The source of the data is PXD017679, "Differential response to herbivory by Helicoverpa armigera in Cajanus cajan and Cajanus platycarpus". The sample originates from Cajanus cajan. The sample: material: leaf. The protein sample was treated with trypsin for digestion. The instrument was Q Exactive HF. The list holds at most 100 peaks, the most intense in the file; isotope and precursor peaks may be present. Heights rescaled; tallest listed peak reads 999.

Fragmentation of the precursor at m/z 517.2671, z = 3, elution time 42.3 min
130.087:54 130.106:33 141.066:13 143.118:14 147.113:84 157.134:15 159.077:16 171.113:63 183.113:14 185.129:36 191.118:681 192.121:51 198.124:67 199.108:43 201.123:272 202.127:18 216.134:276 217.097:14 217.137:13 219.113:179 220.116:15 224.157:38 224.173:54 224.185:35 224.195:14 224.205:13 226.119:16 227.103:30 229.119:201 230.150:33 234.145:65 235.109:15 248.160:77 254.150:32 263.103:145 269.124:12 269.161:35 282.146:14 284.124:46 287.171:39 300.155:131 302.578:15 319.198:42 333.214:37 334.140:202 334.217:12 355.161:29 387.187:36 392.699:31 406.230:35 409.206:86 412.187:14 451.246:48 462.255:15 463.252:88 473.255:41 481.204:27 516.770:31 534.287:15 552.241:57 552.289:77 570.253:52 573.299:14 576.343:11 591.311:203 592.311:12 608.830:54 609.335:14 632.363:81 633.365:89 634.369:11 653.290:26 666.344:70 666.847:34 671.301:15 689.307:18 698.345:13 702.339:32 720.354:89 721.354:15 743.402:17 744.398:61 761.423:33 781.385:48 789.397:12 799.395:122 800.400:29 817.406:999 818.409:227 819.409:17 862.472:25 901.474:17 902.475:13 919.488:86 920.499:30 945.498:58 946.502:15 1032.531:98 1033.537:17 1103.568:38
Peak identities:
* 130.09 = y1-NH3
* 141.07 = int AS-H2O
* 147.11 = y1
* 157.13 = int LA-CO
* 159.08 = int AS
* 185.13 = int LA
* 191.12 = a2
* 192.12 = a2 isotope
* 198.12 = int SK-H2O
* 199.11 = int PE-CO
* 201.12 = int DL-CO
* 202.13 = int DL-CO isotope
* 216.13 = int SK
* 217.14 = int SK isotope
* 219.11 = b2
* 220.12 = b2 isotope
* 227.10 = int PE
* 229.12 = int DL
* 230.15 = y2-H2O
* 235.11 = int FD-CO
* 248.16 = y2
* 263.10 = int FD
* 269.16 = int ASK-H2O
* 284.12 = int PEG
* 287.17 = int ASK
* 300.16 = int DLA
* 319.20 = y3
* 334.14 = b3
* 355.16 = int PEGA
* 387.19 = int DLAS
* 406.23 = y4
* 409.21 = y9++
* 463.25 = y5
* 473.26 = y10++
* 534.29 = y6
* 552.29 = y12++
* 573.30 = y7-H2O
* 591.31 = y7
* 592.31 = y7 isotope
* 608.83 = y13++
* 609.34 = y13++ isotope
* 666.34 = y14++
* 666.85 = y14++ isotope
* 702.34 = b15++
* 720.35 = y8
* 721.35 = y8 isotope
* 799.40 = y9-H2O
* 800.40 = y9-H2O isotope
* 817.41 = y9
* 818.41 = y9 isotope
* 819.41 = y9 2nd isotope
* 945.50 = y10
* 946.50 = y10 isotope
* 1032.53 = y11
* 1033.54 = y11 isotope
* 1103.57 = y12
First choice: AFDLASKPEGAGSATK
Est. probability: 0.99
PTMs: none | Elemental formula: C67H108N18O24 | Monoisotopic mass: 1548.7784 Da | Intensity explained: 80% | Bonds covered: 14 of 15 | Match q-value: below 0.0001 | Taxon: Cajanus cajan | Observed mass: 1548.779 Da | Residues whose order the peaks leave open: A1-F2